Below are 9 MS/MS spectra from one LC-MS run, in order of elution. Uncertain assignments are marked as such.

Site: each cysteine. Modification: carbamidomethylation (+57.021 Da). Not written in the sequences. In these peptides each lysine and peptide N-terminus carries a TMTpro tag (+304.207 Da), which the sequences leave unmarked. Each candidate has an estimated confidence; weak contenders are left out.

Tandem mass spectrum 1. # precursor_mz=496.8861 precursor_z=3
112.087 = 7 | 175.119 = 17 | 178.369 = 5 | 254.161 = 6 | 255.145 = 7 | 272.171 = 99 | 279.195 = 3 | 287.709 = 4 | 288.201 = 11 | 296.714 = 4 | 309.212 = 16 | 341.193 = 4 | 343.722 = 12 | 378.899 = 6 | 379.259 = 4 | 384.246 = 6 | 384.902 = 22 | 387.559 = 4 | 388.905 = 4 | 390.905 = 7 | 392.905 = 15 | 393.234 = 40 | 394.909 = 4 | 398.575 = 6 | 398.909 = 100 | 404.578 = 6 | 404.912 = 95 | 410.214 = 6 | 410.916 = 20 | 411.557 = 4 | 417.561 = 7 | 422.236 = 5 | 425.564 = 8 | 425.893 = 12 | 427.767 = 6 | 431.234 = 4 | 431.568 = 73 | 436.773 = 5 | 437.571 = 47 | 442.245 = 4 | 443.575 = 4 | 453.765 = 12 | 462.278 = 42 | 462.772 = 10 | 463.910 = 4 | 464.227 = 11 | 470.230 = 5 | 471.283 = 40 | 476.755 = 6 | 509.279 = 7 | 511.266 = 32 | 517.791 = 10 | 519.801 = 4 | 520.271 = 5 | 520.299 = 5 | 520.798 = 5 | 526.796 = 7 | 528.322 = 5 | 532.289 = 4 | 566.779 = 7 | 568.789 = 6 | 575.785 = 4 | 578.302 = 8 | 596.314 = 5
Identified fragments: 175.119 [y1]; 272.171 [y2]; 309.212 [b2^2+]; 442.245 [b4^2+]; 254.161 [y2-H2O]; 255.145 [y2-NH3]; 341.193 [y3-H3PO4]; 343.722 [b3-H3PO4^2+]; 476.755 [b5-H3PO4^2+]; 464.227 [precursor-H3PO4^3+]; 112.087 [immonium R-NH3]
Best candidate: RRS[Phospho]VS[Phospho]S[Phospho]PR, probability 99%
Precursor mass error: -0.6 ppm
Explained intensity: 20%
Precursor neutral mass: 1487.636 Da

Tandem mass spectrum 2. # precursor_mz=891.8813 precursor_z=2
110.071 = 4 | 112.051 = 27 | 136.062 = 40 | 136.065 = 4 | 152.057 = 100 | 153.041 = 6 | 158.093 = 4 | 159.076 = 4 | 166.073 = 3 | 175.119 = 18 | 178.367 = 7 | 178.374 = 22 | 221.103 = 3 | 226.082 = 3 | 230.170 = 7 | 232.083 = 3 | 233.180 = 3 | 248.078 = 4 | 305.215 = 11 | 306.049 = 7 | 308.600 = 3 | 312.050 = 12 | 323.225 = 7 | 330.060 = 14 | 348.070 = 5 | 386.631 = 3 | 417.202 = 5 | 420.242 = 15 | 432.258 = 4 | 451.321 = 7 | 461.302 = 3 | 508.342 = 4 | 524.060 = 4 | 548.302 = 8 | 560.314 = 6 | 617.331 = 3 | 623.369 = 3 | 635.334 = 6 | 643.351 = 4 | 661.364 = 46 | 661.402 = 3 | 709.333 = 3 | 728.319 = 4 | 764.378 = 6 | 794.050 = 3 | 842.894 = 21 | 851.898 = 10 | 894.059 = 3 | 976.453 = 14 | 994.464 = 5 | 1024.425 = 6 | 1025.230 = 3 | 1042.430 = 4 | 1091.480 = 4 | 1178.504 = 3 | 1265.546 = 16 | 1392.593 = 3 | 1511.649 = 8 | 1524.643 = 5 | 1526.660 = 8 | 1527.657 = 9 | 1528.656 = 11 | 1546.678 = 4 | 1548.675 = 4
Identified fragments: 175.119 [y1]; 432.258 [y4]; 560.314 [y6]; 661.364 [y7]; 420.242 [b1]; 709.333 [b4]; 158.093 [y1-NH3]; 643.351 [y7-H2O]; 976.453 [y10-H3PO4]; 1091.480 [y11-H3PO4]; 1178.504 [y12-H3PO4]; 1265.546 [y13-H3PO4]; 1024.425 [b7-H3PO4]; 842.894 [precursor-H3PO4^2+]; 305.215 [tag ion]
Best candidate: DSSDS[Phospho]MDTGAGSIR, probability 85% / DSS[Phospho]DSMDTGAGSIR, probability 5%
Precursor mass error: +0.9 ppm
Explained intensity: 29%
Precursor neutral mass: 1781.748 Da

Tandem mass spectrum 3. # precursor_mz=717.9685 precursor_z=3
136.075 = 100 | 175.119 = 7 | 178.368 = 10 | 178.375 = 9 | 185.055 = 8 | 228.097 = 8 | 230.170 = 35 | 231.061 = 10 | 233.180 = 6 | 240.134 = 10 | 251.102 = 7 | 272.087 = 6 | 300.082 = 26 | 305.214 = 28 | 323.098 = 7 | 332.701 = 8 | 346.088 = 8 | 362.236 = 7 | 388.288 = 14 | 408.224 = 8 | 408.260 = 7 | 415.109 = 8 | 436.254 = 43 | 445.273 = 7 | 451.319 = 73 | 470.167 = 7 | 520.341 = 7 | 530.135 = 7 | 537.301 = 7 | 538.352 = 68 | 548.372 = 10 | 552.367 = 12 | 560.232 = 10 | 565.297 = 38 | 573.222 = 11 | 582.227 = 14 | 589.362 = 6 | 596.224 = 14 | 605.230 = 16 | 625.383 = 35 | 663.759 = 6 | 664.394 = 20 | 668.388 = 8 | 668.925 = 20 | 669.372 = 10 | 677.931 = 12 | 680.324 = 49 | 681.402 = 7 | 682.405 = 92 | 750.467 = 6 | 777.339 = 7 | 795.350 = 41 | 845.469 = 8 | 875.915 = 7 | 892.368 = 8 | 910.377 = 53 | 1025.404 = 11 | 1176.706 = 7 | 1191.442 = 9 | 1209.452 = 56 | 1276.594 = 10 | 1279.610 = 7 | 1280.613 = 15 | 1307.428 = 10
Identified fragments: 451.319 [y1]; 538.352 [y2]; 625.383 [y3]; 682.405 [y4]; 845.469 [y5]; 436.254 [b1]; 565.297 [b2]; 680.324 [b3]; 795.350 [b4]; 910.377 [b5]; 1025.404 [b6]; 1307.428 [b8]; 520.341 [y2-H2O]; 664.394 [y4-H2O]; 332.701 [y4-H2O^2+]; 777.339 [b4-H2O]; 892.368 [b5-H2O]; 1209.452 [b8-H3PO4]; 408.260 [a1]; 537.301 [a2]; 231.061 [int. DD]; 346.088 [int. DDD]; 136.075 [immonium Y]; 305.214 [tag ion]
Best candidate: MEDDDDS[Phospho]DYGSSK, probability 99%
Precursor mass error: -0.5 ppm
Explained intensity: 66%
Precursor neutral mass: 2150.884 Da

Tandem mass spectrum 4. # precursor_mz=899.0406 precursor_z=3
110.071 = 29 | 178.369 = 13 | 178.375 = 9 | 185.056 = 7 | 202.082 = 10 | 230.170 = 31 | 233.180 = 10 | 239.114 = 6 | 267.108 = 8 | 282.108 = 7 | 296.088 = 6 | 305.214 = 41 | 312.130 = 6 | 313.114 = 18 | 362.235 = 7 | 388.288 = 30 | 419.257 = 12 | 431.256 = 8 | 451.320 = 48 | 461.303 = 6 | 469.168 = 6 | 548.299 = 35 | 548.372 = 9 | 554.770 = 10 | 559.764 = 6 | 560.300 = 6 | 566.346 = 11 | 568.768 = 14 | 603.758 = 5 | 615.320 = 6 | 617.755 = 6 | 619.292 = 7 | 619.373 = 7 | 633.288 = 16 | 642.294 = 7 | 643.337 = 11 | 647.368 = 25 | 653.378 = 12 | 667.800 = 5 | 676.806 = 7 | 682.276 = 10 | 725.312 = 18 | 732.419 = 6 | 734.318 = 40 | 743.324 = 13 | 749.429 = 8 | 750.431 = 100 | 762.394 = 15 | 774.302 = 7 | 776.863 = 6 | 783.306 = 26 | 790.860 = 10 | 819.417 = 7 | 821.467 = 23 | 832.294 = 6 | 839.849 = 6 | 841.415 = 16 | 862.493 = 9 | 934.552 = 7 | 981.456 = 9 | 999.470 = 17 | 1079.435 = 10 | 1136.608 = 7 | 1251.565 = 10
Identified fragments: 451.320 [y1]; 566.346 [y2]; 653.378 [y3]; 750.431 [y4]; 821.467 [y5]; 934.552 [y6]; 1136.608 [y8]; 362.235 [b1]; 732.419 [y4-H2O]; 431.256 [b2-H3PO4]; 560.300 [b3-H3PO4]; 832.294 [b12-H3PO4^2+]; 469.168 [int. HESD]; 110.071 [immonium H]; 305.214 [tag ion]
Best candidate: GS[Phospho]ETGS[Phospho]ET[Phospho]HESDLAPSDK, probability 35% / GS[Phospho]ET[Phospho]GS[Phospho]ETHESDLAPSDK, probability 30% / GS[Phospho]ET[Phospho]GSET[Phospho]HESDLAPSDK, probability 25%
Precursor neutral mass: 2694.100 Da

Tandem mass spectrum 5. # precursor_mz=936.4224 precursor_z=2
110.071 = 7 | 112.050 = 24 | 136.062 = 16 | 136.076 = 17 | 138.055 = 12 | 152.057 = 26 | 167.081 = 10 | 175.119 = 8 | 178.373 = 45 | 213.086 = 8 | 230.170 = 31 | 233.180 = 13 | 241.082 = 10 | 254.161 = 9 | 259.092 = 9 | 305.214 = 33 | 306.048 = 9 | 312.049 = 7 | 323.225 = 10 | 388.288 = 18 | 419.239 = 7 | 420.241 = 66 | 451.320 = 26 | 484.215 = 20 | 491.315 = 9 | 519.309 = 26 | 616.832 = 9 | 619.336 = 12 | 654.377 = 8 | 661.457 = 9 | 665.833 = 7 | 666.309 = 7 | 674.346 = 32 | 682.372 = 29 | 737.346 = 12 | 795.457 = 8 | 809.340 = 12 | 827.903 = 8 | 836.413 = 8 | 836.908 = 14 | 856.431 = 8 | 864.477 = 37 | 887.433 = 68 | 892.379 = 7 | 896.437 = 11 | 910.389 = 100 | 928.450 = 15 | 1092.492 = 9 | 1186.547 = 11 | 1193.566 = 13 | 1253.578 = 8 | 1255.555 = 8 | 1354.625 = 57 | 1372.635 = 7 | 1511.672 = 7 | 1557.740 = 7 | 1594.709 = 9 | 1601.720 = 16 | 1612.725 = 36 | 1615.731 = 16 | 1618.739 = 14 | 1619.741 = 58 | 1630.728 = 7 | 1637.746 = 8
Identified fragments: 910.389 [y8]; 420.241 [b1]; 519.309 [b2]; 682.372 [b3]; 795.457 [b4]; 892.379 [y8-H2O]; 1092.492 [y10-H3PO4]; 1255.555 [y11-H3PO4]; 1354.625 [y12-H3PO4]; 864.477 [b5-H3PO4]; 616.832 [b8-H3PO4^2+]; 674.346 [b9-H3PO4^2+]; 827.903 [b12-H3PO4^2+]; 491.315 [a2]; 654.377 [a3]; 887.433 [precursor-H3PO4^2+]; 254.161 [int. PR]; 484.215 [int. PRDD]; 136.076 [immonium Y]; 305.214 [tag ion]
Best candidate: DVYLS[Phospho]PRDDGYST, probability 99%
Precursor mass error: -0.4 ppm
Explained intensity: 47%
Precursor neutral mass: 1870.830 Da

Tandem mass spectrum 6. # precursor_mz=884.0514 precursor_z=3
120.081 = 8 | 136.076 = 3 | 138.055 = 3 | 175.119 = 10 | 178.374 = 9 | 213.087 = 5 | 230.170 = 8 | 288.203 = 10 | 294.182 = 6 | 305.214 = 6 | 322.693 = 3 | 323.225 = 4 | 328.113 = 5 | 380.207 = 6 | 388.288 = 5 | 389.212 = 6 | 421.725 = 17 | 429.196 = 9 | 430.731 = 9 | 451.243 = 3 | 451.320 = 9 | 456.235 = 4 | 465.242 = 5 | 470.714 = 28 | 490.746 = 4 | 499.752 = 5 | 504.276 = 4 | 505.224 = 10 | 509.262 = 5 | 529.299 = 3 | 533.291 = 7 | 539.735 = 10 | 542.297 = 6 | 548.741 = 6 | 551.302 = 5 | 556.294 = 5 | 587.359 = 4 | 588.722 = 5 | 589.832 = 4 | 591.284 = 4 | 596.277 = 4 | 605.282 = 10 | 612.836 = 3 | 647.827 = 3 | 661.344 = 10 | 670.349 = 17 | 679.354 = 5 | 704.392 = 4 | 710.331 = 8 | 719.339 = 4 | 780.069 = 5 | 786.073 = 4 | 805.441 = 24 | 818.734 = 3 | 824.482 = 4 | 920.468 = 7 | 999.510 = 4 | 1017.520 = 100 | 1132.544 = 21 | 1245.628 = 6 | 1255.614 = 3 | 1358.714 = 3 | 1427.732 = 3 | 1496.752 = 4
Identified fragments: 175.119 [y1]; 288.203 [y2]; 504.276 [y4]; 704.392 [y6]; 805.441 [y7]; 920.468 [y8]; 1017.520 [y9]; 509.262 [y9^2+]; 1132.544 [y10]; 1245.628 [y11]; 1358.714 [y12]; 429.196 [b5^2+]; 999.510 [y9-H2O]; 1427.732 [y13-H3PO4]; 587.359 [b3-H3PO4]; 294.182 [b3-H3PO4^2+]; 322.693 [b4-H3PO4^2+]; 380.207 [b5-H3PO4^2+]; 470.714 [b6-H3PO4^2+]; 213.087 [int. DP]; 328.113 [int. DPD]; 305.214 [tag ion]
Best candidate: RGS[Phospho]GDT[Phospho]SS[Phospho]LIDPDTSLSELR, probability 45% / RGS[Phospho]GDTS[Phospho]S[Phospho]LIDPDTSLSELR, probability 35% / RGS[Phospho]GDT[Phospho]S[Phospho]SLIDPDTSLSELR, probability 20%
Precursor neutral mass: 2649.132 Da

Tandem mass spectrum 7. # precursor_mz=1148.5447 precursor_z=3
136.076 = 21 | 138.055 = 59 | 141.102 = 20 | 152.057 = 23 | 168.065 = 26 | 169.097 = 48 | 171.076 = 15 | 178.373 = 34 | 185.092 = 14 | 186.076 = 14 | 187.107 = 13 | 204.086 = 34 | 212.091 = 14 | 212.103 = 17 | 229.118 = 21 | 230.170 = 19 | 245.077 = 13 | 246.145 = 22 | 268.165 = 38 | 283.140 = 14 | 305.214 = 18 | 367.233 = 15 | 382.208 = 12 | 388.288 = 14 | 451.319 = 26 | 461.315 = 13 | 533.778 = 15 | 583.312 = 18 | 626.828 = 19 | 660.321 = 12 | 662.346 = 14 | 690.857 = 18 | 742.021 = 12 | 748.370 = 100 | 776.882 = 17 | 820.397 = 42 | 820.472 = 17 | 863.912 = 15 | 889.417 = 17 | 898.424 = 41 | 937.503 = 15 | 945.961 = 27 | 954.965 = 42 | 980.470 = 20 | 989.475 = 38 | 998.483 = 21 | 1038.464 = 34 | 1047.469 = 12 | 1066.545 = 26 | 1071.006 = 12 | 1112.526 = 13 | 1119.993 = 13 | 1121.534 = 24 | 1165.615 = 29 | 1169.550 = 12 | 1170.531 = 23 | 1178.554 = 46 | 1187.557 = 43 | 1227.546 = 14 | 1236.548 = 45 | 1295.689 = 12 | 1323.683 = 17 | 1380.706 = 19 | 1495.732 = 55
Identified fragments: 246.145 [y2]; 461.315 [b1]; 937.503 [b5]; 1066.545 [b6]; 533.778 [b6^2+]; 1165.615 [b7]; 583.312 [b7^2+]; 626.828 [b8^2+]; 1323.683 [b9]; 662.346 [b9^2+]; 1380.706 [b10]; 690.857 [b10^2+]; 1495.732 [b11]; 748.370 [b11^2+]; 776.882 [b12^2+]; 820.397 [b13^2+]; 1047.469 [b17^2+]; 1236.548 [b20^2+]; 229.118 [y2-NH3]; 898.424 [b15-H3PO4^2+]; 954.965 [b16-H3PO4^2+]; 998.483 [b17-H3PO4^2+]; 1038.464 [b17-H2O^2+]; 1119.993 [b18-H2O^2+]; 1170.531 [b19-H2O^2+]; 1187.557 [b20-H3PO4^2+]; 1227.546 [b20-H2O^2+]; 1295.689 [a9]; 141.102 [int. PA-CO]; 169.097 [int. PA]; 185.092 [int. SP]; 187.107 [int. VS]; 212.103 [int. NP]; 268.165 [int. PAV]; 283.140 [int. NPA]; 367.233 [int. PAVV]; 382.208 [int. NPAV]; 136.076 [immonium Y]; 305.214 [tag ion]
Best candidate: RSPYEEVSAGN[Deamidated]GSS[Phospho]SLSYTNPAVVTTSANL, probability 85% / something else, probability 15%
Precursor mass error: +0.6 ppm
Explained intensity: 64%
Precursor neutral mass: 3442.612 Da

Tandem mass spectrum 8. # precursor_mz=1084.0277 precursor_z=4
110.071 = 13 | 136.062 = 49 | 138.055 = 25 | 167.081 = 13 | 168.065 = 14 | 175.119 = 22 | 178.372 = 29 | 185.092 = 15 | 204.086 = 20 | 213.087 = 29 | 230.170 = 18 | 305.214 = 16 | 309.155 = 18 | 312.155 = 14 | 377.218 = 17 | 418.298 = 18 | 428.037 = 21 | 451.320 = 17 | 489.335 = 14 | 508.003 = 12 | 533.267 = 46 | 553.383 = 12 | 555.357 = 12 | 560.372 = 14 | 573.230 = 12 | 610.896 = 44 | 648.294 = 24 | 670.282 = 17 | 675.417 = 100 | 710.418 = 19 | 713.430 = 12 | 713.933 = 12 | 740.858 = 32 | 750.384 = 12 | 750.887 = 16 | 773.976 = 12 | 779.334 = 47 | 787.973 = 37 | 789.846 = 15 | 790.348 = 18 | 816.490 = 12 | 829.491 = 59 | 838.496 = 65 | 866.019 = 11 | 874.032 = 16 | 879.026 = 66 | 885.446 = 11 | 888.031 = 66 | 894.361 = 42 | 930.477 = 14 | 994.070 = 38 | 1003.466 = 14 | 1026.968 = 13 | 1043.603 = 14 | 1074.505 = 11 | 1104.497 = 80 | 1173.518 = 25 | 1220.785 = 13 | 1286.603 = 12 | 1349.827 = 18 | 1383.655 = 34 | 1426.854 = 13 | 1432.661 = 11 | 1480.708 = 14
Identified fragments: no assignments
Best candidate: no reliable match
Precursor neutral mass: 4332.082 Da

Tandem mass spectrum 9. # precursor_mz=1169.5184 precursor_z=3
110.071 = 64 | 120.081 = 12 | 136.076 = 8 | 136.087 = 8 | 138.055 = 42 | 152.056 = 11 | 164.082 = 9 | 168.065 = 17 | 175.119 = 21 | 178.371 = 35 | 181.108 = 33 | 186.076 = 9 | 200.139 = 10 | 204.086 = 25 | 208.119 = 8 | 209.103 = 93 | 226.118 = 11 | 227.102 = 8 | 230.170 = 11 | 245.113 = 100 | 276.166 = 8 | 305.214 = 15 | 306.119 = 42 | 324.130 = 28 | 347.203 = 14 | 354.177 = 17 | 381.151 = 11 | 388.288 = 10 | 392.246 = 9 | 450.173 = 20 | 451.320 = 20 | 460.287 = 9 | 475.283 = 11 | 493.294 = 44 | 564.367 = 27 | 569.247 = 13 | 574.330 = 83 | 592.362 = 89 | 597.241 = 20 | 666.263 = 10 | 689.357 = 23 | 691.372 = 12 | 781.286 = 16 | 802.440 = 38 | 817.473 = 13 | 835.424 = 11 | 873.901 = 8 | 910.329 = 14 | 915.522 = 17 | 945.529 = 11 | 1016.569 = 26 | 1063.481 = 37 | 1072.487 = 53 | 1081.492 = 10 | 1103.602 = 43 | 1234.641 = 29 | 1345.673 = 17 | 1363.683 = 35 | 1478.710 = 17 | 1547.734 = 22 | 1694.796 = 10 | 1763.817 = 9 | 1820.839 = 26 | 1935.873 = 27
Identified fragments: 245.113 [y2]; 392.246 [b1]; 493.294 [b2]; 592.362 [b3]; 817.473 [b5]; 945.529 [b6]; 227.102 [y2-H2O]; 475.283 [b2-H2O]; 564.367 [a3]; 354.177 [int. PQQ]; 120.081 [immonium F]; 305.214 [tag ion]
Best candidate: STVPQQMFS[Phospho]DAGSGDDALDGDDDLVIDIPE, probability 55% / STVPQQMFSDAGS[Phospho]GDDALDGDDDLVIDIPE, probability 5% / something else, probability 40%
Precursor neutral mass: 3505.533 Da

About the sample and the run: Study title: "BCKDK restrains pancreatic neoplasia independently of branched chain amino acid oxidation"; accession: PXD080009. Source organism: Mus musculus. Mouse pancreas tissue from a KRAS G12D PanIN model was analysed to study the role of BCKDK and BCKDH complex loss in pancreatic neoplasia. Phosphopeptides were enriched and quantified with TMT 16-plex labelling. Sample conditions: material: pancreas tissue; extract: phosphopeptide enrichment (Fe-NTA). Enzymatic digestion was performed using trypsin. Setup: Orbitrap Fusion Lumos, HCD.